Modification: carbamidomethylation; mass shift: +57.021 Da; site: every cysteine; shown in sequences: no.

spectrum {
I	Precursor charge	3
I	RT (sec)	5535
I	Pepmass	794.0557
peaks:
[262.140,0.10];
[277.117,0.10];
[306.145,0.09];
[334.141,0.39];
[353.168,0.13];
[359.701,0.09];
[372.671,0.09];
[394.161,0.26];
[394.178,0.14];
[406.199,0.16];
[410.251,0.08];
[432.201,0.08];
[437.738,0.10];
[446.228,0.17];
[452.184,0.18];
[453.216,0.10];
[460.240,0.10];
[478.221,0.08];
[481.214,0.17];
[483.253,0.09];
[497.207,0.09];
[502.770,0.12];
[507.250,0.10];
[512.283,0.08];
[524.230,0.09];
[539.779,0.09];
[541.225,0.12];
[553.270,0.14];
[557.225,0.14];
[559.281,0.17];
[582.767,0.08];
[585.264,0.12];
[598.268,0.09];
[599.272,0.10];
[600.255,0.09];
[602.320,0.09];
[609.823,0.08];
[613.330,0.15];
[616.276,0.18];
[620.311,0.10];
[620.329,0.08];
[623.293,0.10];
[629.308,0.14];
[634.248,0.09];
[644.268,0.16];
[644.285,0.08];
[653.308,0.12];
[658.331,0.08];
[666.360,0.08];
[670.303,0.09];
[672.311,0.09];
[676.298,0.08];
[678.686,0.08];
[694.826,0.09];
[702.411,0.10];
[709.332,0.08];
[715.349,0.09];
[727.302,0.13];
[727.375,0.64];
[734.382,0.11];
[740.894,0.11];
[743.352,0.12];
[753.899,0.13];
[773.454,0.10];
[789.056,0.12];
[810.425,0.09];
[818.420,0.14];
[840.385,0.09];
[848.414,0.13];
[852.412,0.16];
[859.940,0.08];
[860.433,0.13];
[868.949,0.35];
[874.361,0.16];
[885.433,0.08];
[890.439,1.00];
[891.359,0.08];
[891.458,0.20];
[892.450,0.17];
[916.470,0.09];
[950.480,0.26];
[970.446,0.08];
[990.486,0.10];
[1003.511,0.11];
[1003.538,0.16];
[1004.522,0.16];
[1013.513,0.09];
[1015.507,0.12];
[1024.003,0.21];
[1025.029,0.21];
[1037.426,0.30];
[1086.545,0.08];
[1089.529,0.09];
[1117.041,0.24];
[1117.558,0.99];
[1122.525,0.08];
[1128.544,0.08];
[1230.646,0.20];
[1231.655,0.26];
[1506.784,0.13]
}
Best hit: FGEFYTEYLLNLYNTHIDK
Reliability: 0.99
Modified residues: none; Molecular formula: C113H158N24O33; Measured neutral mass: 2379.145 Da; Residues the ladder does not order: G2-E3, H16-I17, D18-K19
Assigned peaks:
262.140 → y(2)
277.117 → int EF
306.145 → a(3)
334.141 → b(3)
394.161 → int YTE
406.199 → int EYL
453.216 → a(4)
481.214 → b(4)
512.283 → y(4)
541.225 → int EFYT
557.225 → int YTEY
559.281 → y(9)^2
613.330 → y(5)
616.276 → a(5)
644.268 → b(5)
727.302 → b(6)-18
727.375 → y(6)
753.899 → y(12)^2
818.420 → y(13)^2
859.940 → y(14)-18^2
860.433 → y(14)-17^2
868.949 → y(14)^2
874.361 → b(7)
890.439 → y(7)
950.480 → y(15)^2
1003.511 → y(8)
1015.507 → y(16)-17^2
1024.003 → y(16)^2
1037.426 → b(8)
1117.041 → y(18)^2
1117.558 → y(9)
1230.646 → y(10)
1231.655 → y(10) iso1
1506.784 → y(12)

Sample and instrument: organism=Adineta vaga. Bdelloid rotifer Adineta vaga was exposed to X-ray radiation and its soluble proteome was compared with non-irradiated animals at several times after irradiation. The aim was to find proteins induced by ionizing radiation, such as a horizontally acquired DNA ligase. Sample conditions: material: whole animal soluble protein extract. Digested with trypsin. Measurements were performed with timsTOF Pro as the instrument.